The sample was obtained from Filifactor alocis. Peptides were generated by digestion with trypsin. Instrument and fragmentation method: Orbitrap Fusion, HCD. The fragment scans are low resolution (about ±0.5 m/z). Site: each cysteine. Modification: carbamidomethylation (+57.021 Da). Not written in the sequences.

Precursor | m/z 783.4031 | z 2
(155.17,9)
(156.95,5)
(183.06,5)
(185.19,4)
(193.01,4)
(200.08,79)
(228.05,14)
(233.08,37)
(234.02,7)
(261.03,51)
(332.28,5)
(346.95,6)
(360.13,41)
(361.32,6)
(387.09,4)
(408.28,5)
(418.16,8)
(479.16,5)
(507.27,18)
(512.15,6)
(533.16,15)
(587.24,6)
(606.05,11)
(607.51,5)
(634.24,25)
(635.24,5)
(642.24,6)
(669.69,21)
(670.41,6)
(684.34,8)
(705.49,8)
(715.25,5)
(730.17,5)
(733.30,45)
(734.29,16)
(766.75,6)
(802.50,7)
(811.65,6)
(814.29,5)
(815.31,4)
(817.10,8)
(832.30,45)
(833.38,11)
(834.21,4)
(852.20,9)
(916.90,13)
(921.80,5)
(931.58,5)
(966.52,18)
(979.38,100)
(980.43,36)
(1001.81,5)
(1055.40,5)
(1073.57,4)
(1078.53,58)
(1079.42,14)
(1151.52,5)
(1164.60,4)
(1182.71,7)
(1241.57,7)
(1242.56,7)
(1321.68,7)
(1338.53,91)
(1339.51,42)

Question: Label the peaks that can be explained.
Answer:
156.95 → y1-H2O
200.08 → a2
228.05 → b2
418.16 → y3
533.16 → y4
587.24 → b5
634.24 → y5
635.24 → y5 isotope
669.69 → y11++
715.25 → y6-H2O
733.30 → y6
814.29 → y7-H2O
832.30 → y7
979.38 → y8
980.43 → y8 isotope
1078.53 → y9
1079.42 → y9 isotope
1241.57 → y10
1242.56 → y10 isotope
1338.53 → y11
1339.51 → y11 isotope

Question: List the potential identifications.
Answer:
  NIPYVFVVTDQDR [high]

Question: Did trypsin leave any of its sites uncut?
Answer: No site was missed.

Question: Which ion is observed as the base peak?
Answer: The ion y8 gives the peak at m/z 979.38; it corresponds to the last 8 residues (FVVTDQDR), charge 1+.

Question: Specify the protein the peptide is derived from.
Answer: Hypoxanthine phosphoribosyltransferase (hpt, D6GR34), residues 167 to 179.

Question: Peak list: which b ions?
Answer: b2 and b5.